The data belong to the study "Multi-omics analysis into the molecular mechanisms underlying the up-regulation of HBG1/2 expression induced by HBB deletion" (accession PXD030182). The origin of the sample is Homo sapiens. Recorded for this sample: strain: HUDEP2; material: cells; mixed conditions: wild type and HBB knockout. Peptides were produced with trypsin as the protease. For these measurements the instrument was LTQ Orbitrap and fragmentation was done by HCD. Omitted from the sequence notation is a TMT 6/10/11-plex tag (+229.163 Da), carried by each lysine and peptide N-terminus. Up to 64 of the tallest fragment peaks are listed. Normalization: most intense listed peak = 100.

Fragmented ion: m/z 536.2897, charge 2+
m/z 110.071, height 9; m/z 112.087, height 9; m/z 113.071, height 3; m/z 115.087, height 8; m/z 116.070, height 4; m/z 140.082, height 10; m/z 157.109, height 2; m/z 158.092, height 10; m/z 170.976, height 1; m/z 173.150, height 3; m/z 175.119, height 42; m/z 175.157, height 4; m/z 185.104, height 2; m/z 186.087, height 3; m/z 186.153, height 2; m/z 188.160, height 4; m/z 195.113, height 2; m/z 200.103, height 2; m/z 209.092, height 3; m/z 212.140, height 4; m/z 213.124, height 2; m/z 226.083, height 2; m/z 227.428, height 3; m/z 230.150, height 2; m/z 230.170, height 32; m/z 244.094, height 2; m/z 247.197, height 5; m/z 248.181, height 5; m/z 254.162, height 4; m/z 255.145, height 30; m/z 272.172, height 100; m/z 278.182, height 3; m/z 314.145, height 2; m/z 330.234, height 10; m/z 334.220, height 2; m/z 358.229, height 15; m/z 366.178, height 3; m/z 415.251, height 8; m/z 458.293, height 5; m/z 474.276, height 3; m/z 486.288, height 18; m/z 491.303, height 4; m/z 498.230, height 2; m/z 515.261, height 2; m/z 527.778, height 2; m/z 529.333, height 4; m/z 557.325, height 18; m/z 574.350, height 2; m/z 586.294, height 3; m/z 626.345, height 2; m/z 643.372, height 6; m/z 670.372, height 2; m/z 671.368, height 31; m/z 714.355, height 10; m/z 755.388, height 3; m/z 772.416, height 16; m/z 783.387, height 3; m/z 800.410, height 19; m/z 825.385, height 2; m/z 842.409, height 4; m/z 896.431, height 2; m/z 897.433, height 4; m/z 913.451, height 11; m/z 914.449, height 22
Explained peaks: 272.172 [y2], 175.119 [y1], 230.170 [cleaved tag], 671.368 [b5], 255.145 [y2-NH3], 800.410 [b6], 486.288 [b3], 557.325 [b4], 772.416 [a6], 358.229 [b1], 714.355 [y7], 330.234 [a1], 158.092 [y1-NH3], 112.087 [Imm-R-NH3], 415.251 [b2], 643.372 [a5], 458.293 [a3], 529.333 [a4], 254.162 [y2-H2O], 783.387 [b6-NH3], 586.294 [y5], 186.087 [int AN], 226.083 [int NE-H2O], 157.109 [y1-H2O], 498.230 [y4-NH3], 527.778 [p-NH3^2], 200.103 [int GAA], 244.094 [int NE], 515.261 [y4], 314.145 [int GAAN]
Suggested sequence: QGAANEPR 0.99
Monoisotopic mass: 1070.5672 Da
Mass error: -2.2 ppm
Share of listed intensity explained: 74%
Bonds covered: 7 of 7
Protein match: Tyrosyl-DNA phosphodiesterase 1 (TDP1, Q9NUW8)
Residues: 38-45
Residues whose order the peaks leave open: none